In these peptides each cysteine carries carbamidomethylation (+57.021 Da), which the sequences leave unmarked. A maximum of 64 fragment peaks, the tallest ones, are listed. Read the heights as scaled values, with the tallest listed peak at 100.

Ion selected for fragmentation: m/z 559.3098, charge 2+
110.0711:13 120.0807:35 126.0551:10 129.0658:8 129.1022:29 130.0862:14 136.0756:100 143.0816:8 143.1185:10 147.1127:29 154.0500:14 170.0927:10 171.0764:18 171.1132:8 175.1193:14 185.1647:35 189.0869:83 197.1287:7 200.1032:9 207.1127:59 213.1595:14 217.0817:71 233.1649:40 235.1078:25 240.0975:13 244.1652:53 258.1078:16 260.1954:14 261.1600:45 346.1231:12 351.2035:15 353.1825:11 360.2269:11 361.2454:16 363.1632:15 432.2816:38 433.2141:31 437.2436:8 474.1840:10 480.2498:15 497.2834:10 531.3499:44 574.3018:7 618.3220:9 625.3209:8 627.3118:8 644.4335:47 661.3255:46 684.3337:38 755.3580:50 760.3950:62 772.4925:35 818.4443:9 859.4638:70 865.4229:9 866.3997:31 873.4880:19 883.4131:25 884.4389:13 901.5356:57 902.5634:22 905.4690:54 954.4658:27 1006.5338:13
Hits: {"SEEQIVATLK": "99%"}
Mods: none
Explained intensity: 29%
Backbone bonds with an ion: 8 of 9
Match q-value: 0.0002
Fragment ions:
110.0711 13 ?
120.0807 35 ?
126.0551 10 ?
129.0658 8 ?
129.1022 29 y(1)-H2O
130.0862 14 y(1)-NH3
136.0756 100 ?
143.0816 8 ?
143.1185 10 ?
147.1127 29 y(1)
154.0500 14 ?
170.0927 10 ?
171.0764 18 ?
171.1132 8 ?
175.1193 14 ?
185.1647 35 ?
189.0869 83 a(2)
197.1287 7 ?
200.1032 9 ?
207.1127 59 ?
213.1595 14 ?
217.0817 71 b(2)
233.1649 40 ?
235.1078 25 ?
240.0975 13 ?
244.1652 53 ?
258.1078 16 ?
260.1954 14 y(2)
261.1600 45 ?
346.1231 12 b(3)
351.2035 15 ?
353.1825 11 ?
360.2269 11 ?
361.2454 16 y(3)
363.1632 15 ?
432.2816 38 y(4)
433.2141 31 ?
437.2436 8 ?
474.1840 10 b(4)
480.2498 15 ?
497.2834 10 ?
531.3499 44 y(5)
574.3018 7 ?
618.3220 9 ?
625.3209 8 ?
627.3118 8 ?
644.4335 47 y(6)
661.3255 46 ?
684.3337 38 ?
755.3580 50 ?
760.3950 62 ?
772.4925 35 y(7)
818.4443 9 ?
859.4638 70 ?
865.4229 9 ?
866.3997 31 ?
873.4880 19 ?
883.4131 25 ?
884.4389 13 ?
901.5356 57 y(8)
902.5634 22 ?
905.4690 54 ?
954.4658 27 ?
1006.5338 13 ?
Likely also present: YAQAGFEGFK, 2+, precursor 559.27. Ions: b(2) (235.11); y(3) (351.20); b(3) (363.16); y(5) (627.31); y(6) (684.33); y(9) (954.47)

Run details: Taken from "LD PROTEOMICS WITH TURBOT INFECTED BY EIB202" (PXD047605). Sample species: Scophthalmus maximus. Experimental condition: material: liver lipid droplets; time: 48 hours post-injection; treatment: PBS injection (control). The protease used was trypsin. Acquisition: HCD on Q Exactive HF.